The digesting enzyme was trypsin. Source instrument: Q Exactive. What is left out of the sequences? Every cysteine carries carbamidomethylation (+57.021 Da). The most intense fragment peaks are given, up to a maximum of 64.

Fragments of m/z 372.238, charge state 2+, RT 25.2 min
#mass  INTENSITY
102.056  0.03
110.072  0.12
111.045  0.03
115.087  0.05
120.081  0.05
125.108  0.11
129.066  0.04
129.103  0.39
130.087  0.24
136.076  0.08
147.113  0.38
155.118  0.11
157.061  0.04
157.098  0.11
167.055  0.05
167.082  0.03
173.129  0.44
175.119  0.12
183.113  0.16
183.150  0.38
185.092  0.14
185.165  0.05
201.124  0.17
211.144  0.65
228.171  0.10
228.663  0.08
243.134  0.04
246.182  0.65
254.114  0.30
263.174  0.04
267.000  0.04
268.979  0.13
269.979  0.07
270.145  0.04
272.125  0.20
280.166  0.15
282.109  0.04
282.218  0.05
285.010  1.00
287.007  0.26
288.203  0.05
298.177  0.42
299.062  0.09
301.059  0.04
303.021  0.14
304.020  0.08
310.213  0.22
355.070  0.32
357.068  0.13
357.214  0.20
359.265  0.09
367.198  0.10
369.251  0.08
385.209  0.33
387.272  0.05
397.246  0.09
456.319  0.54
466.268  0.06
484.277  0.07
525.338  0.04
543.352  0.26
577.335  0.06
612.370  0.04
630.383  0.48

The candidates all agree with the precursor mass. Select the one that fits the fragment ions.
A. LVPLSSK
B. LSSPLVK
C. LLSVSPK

(B)
Match counts for b and y ions: 3 for A, 9 for B and 2 for C.

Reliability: 99%
Peak labels:
mz,ion
129.103,y1-H2O
130.087,y1-NH3
147.113,y1
173.129,a2
183.113,b2-H2O
201.124,b2
228.171,y2-H2O
228.663,y4 2+
246.182,y2
254.114,internal-SSP-H2O
263.174,y5-H2O 2+
270.145,b3-H2O
272.125,internal-SSP
280.166,internal-SPL-H2O
298.177,internal-SPL
310.213,internal-PLV
357.214,a4
359.265,y3
367.198,b4-H2O
385.209,b4
397.246,internal-SPLV
456.319,y4
525.338,y5-H2O
543.352,y5
612.370,y6-H2O
630.383,y6